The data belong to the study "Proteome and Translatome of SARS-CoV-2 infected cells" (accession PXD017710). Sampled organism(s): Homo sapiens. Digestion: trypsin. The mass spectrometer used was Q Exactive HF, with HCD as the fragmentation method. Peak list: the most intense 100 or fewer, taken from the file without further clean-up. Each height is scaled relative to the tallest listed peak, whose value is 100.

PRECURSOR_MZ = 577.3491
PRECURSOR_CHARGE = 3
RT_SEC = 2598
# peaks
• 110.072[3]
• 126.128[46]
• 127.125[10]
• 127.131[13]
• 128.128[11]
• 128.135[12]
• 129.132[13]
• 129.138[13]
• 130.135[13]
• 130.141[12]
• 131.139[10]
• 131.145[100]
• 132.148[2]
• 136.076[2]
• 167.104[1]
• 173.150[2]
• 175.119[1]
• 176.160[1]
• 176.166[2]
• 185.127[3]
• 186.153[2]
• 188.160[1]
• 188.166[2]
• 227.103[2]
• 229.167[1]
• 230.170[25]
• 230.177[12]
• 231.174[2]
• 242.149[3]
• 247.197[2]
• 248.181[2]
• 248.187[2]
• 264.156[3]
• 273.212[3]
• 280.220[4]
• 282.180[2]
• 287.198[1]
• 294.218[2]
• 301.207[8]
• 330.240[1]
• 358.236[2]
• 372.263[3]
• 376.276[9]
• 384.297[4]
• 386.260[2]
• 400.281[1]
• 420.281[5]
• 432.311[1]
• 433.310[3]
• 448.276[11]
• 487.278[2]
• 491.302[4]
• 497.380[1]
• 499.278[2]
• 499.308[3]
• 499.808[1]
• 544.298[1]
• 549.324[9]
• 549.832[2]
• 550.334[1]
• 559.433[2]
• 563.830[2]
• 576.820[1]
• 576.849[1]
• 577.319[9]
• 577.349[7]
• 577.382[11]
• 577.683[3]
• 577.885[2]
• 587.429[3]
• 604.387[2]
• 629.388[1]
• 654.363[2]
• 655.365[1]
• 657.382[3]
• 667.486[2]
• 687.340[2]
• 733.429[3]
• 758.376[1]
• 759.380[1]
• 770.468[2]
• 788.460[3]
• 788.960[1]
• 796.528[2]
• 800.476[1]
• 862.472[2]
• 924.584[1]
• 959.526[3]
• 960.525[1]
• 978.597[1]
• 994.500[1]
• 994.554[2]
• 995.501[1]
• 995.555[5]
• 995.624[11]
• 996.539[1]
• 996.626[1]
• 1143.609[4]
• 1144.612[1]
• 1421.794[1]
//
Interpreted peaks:
ion	m/z
y1	376.276
y2	491.302
y3	604.387
y4	733.429
y5	862.472
y6	959.526
y8	1143.609
b1	587.429
b1^2	294.218
b3^2	386.260
b5^2	499.308
b6^2	563.830
a1	559.433
prec^3	577.349
cleaved tag	230.170
reporter ion	126.128
reporter ion	127.125
reporter ion	127.131
reporter ion	128.128
reporter ion	128.135
reporter ion	129.132
reporter ion	129.138
reporter ion	130.135
reporter ion	130.141
reporter ion	131.139
reporter ion	131.145
reporter ion isotope	132.148
cleaved tag isotope	231.174
b5^2 isotope	499.808
prec^3 isotope	577.683
y6 isotope	960.525
y8 isotope	1144.612
Rank 1: [TMT6plex]-K[TMT6plex]PSPEELDK[TMT6plex]
Confidence: 99%
Modifications: a TMT 6/10/11-plex tag on the N-terminus, a TMT 6/10/11-plex tag on K1 and a TMT 6/10/11-plex tag on K9
Chemical formula: C69[13C]12H135N14[15N]3O23
Theoretical neutral mass: 1729.0230 Da
Bond coverage: 7 of 8
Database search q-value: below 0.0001
Protein: Ubiquitin-associated domain-containing protein 1 (UBAC1, Q9BSL1)
Location: 330-338